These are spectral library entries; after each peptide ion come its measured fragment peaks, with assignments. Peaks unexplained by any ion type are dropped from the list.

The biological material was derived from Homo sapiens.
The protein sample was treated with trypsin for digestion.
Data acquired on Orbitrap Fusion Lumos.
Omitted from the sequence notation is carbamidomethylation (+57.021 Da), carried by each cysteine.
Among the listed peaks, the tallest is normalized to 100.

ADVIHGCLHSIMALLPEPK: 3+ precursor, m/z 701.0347
226.1549   20% (y2-H2O), 244.1653   100% (y2), 286.1395   30% (b3), 470.2601   32% (y4)
502.2402   15% (b9 2+), 536.7516   23% (b10-H2O 2+), 545.7534   34% (b10 2+), 583.3426   16% (y5)
593.2981   18% (b6), 602.2987   15% (b11 2+), 667.8195   19% (b12 2+), 703.3341   22% (b13 2+)
759.8674   19% (b14 2+), 767.4700   24% (y7), 898.5009   30% (y8), 1098.6078   16% (y10)
Certainty: almost certain, 99%